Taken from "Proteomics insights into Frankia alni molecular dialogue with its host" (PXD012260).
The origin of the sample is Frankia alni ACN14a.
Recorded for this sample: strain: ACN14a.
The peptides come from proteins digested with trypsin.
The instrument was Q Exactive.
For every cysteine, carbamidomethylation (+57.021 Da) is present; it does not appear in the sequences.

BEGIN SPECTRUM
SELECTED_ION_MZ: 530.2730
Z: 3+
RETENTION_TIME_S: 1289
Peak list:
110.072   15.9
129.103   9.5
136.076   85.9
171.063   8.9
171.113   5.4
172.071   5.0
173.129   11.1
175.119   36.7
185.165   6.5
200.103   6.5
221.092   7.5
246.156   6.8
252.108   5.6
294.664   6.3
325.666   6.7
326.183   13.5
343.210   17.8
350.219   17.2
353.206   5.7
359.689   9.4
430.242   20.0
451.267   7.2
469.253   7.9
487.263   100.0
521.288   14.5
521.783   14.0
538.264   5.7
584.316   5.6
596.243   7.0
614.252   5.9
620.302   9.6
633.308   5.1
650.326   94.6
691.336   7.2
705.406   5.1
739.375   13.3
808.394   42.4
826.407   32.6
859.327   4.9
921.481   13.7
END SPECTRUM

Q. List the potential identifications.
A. VIHTSSGGSIYGSPAR
Match probability: 99%

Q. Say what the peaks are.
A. 175.119 y1, 246.156 y2, 343.210 y3, 430.242 y4, 487.263 y5, 650.326 y6, 325.666 y6^2+, 620.302 y13^2+, 350.219 b3, 451.267 b4, 739.375 b8, 826.407 b9, 326.183 y3-NH3, 469.253 y5-H2O, 808.394 b9-H2O, 921.481 b10-H2O, 185.165 a2, 221.092 YG internal, 110.072 imm. H, 136.076 imm. Y